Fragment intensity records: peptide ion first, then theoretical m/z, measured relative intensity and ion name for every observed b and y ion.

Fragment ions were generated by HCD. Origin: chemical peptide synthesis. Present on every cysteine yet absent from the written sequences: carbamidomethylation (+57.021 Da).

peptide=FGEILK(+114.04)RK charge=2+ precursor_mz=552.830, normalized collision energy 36
147.113 <0.670> y1, 205.097 <0.600> b2, 303.214 <0.160> y2, 329.722 <0.130> y4 2+, 334.140 <0.730> b3
386.264 <0.230> y5 2+, 447.224 <0.110> b4, 450.785 <0.210> y6 2+, 479.296 <0.500> y7 2+, 545.352 <0.430> y3
658.436 <1.000> y4, 771.520 <0.620> y5, 900.562 <0.350> y6, 957.584 <0.670> y7

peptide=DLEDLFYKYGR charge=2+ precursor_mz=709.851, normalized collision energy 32
175.119 <0.210> y1, 229.118 <0.670> b2, 232.140 <0.130> y2, 358.161 <0.290> b3, 395.204 <0.310> y3
473.188 <0.500> b4, 473.761 <0.150> y7 2+, 523.299 <0.380> y4, 531.274 <0.230> y8 2+, 586.272 <0.110> b5
595.796 <0.260> y9 2+, 652.338 <0.120> y10 2+, 686.362 <0.800> y5, 833.430 <1.000> y6, 946.515 <0.420> y7
1061.542 <0.600> y8, 1190.584 <0.500> y9

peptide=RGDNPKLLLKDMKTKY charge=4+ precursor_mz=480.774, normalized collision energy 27
182.081 <1.000> y1, 310.176 <0.068> y2, 329.157 <0.182> b3, 334.677 <0.068> b6 2+, 335.683 <0.841> y5 2+
391.219 <0.159> b7 2+, 393.197 <0.182> y6 2+, 411.224 <0.182> y3, 417.579 <0.364> b11 3+, 418.249 <0.091> y10 3+
443.200 <0.409> b4, 447.761 <0.205> b8 2+, 457.244 <0.068> y7 2+, 461.259 <0.068> b12 3+, 493.299 <0.136> y12 3+
503.957 <0.091> b13 3+, 504.303 <0.250> b9 2+, 513.786 <0.068> y8 2+, 531.313 <0.114> y13 3+, 537.640 <0.045> b14 3+
539.319 <0.114> y4, 568.351 <0.159> b10 2+, 570.328 <0.114> y9 2+, 580.338 <0.386> b15 3+, 625.864 <0.386> b11 2+
626.870 <0.318> y10 2+, 668.347 <0.068> b6, 670.359 <0.136> y5, 755.432 <0.045> b13 2+, 785.386 <0.091> y6
805.956 <0.023> b14 2+

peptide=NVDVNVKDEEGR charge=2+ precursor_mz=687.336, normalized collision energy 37
175.119 <0.190> y1, 214.119 <1.000> b2, 232.140 <0.450> y2, 329.146 <0.990> b3, 361.183 <0.220> y3
367.177 <0.090> y6 2+, 416.712 <0.080> y7 2+, 428.214 <0.170> b4, 473.733 <0.210> y8 2+, 490.226 <0.720> y4
523.267 <0.180> y9 2+, 542.257 <0.060> b5, 580.781 <0.170> y10 2+, 605.253 <0.610> y5, 630.315 <0.090> y11 2+
641.325 <0.030> b6, 733.348 <0.840> y6, 832.416 <0.410> y7, 946.459 <0.940> y8, 1045.527 <0.390> y9
1142.532 <0.050> b10, 1160.554 <0.930> y10

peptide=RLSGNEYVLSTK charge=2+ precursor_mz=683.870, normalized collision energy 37
147.113 <0.450> y1, 248.160 <0.400> y2, 270.192 <0.020> b2, 329.169 <0.100> b6 2+, 335.193 <0.450> y3
357.224 <0.020> b3, 410.701 <0.070> b7 2+, 414.246 <0.020> b4, 448.277 <0.190> y4, 460.235 <0.040> b8 2+
528.289 <0.110> b5, 547.345 <0.040> y5, 657.331 <1.000> b6, 710.408 <0.010> y6, 820.395 <0.820> b7
919.463 <0.680> b8, 1032.547 <0.210> b9, 1119.579 <0.120> b10, 1220.627 <0.040> b11

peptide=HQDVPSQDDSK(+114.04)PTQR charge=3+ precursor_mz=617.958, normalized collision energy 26
175.119 <0.040> y1, 251.143 <0.060> y4 2+, 266.125 <0.090> b2, 289.140 <0.030> b5 2+, 303.178 <0.020> y2
332.656 <0.020> b6 2+, 372.212 <0.070> y5 2+, 381.152 <0.050> b3, 404.225 <0.020> y3, 415.728 <0.140> y6 2+
454.199 <0.010> b8 2+, 473.241 <0.090> y7 2+, 480.220 <0.530> b4, 501.278 <1.000> y4, 530.755 <0.070> y8 2+
555.228 <0.020> b10 2+, 577.273 <0.030> b5, 594.784 <0.030> y9 2+, 638.300 <0.020> y10 2+, 664.305 <0.080> b6
676.297 <0.110> b11 2+, 686.826 <0.280> y11 2+, 736.360 <0.040> y12 2+, 743.416 <0.080> y5, 775.348 <0.010> b13 2+
792.363 <0.070> b7, 793.874 <0.060> y13 2+, 830.448 <0.100> y6, 839.377 <0.010> b14 2+, 857.903 <0.060> y14 2+
907.390 <0.060> b8, 945.475 <0.070> y7, 1022.417 <0.090> b9, 1060.502 <0.100> y8, 1109.449 <0.040> b10
1275.592 <0.010> y10, 1351.587 <0.010> b11, 1372.645 <0.010> y11

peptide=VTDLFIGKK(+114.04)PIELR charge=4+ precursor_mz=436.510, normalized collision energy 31
175.119 <0.090> y1, 201.123 <0.500> b2, 288.203 <0.250> y2, 314.195 <0.060> y5 2+, 316.150 <0.220> b3
389.912 <0.040> y9 3+, 417.246 <0.220> y3, 429.234 <0.100> b4, 435.264 <0.090> y6 2+, 499.311 <0.250> y7 2+
527.822 <1.000> y8 2+, 530.330 <0.060> y4, 576.303 <0.050> b5, 584.364 <0.610> y9 2+, 627.382 <0.780> y5
657.898 <0.520> y10 2+, 714.440 <0.180> y11 2+, 771.954 <0.080> y12 2+, 869.520 <0.180> y6, 997.615 <0.020> y7
1054.637 <0.090> y8, 1167.721 <0.010> y9

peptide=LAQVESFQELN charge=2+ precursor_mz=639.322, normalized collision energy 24
133.061 <1.000> y1, 185.128 <0.070> b2, 246.145 <0.410> y2, 313.187 <0.360> b3, 375.187 <0.110> y3
412.255 <0.180> b4, 503.246 <0.170> y4, 541.298 <0.370> b5, 628.330 <0.180> b6, 650.314 <0.060> y5
737.346 <0.120> y6, 775.398 <0.220> b7, 866.389 <0.080> y7, 903.457 <0.280> b8, 1032.500 <0.940> b9
1145.584 <0.300> b10

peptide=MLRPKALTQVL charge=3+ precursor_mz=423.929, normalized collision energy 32
132.102 <1.000> y1, 201.120 <0.040> b3 2+, 231.170 <0.130> y2, 245.132 <0.090> b2, 349.213 <0.030> b6 2+
401.233 <0.320> b3, 405.755 <0.090> b7 2+, 456.278 <0.230> b8 2+, 520.308 <0.240> b9 2+, 569.842 <0.060> b10 2+
626.381 <0.080> b5, 697.418 <0.140> b6, 810.502 <0.190> b7, 911.549 <0.040> b8, 1039.608 <0.050> b9

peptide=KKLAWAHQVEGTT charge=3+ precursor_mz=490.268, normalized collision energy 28
120.066 <1.000> y1, 129.102 <0.350> b2 2+, 221.113 <0.090> y2, 257.197 <0.070> b2, 278.135 <0.010> y3
349.721 <0.010> b6 2+, 370.281 <0.040> b3, 418.250 <0.080> b7 2+, 441.318 <0.050> b4, 482.280 <0.280> b8 2+
531.814 <0.310> b9 2+, 596.335 <0.360> b10 2+, 624.846 <0.650> b11 2+, 627.398 <0.040> b5, 634.304 <0.020> y6
675.370 <0.730> b12 2+, 698.435 <0.040> b6, 835.494 <0.050> b7, 1062.621 <0.010> b9